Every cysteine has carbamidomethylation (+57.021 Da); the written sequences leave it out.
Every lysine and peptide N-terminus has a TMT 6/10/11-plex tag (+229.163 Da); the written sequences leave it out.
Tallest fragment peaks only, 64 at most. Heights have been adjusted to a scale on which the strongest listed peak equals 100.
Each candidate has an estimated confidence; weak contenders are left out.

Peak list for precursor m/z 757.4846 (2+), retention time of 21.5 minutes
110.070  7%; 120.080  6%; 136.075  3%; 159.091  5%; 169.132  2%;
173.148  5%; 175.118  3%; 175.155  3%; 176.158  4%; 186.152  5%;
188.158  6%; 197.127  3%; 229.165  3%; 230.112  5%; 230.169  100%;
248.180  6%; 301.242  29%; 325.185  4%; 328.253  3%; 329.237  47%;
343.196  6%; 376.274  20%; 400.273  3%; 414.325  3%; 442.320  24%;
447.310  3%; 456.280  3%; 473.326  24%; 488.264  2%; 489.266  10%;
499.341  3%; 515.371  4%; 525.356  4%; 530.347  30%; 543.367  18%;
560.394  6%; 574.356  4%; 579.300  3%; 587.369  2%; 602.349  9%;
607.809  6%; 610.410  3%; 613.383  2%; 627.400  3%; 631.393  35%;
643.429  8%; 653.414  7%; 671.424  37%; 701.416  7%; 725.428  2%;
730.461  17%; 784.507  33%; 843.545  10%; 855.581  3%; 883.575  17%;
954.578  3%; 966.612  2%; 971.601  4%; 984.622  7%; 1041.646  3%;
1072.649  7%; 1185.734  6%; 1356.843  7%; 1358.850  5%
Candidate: VLTQLVTGPK
Estimated probability: 0.99
Explained intensity: 78%
Backbone bonds with an ion: 9 of 9
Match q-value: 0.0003
Order taken from the database: none
Ion assignments:
230.112  TQ internal
230.169  intact tag
301.242  a1
325.185  LTQ-H2O internal
329.237  b1
343.196  LTQ internal
376.274  y1
414.325  a2
442.320  b2
456.280  LTQL internal
473.326  y2
515.371  a3
525.356  b3-H2O
530.347  y3
543.367  b3
613.383  y4-H2O
631.393  y4
643.429  a4
653.414  b4-H2O
671.424  b4
730.461  y5
784.507  b5
843.545  y6
855.581  a6
883.575  b6
954.578  y7-NH3
966.612  b7-H2O
971.601  y7
984.622  b7
1041.646  b8
1072.649  y8
1185.734  y9

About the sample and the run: The peptides come from proteins digested with trypsin. Precursors were fragmented using HCD.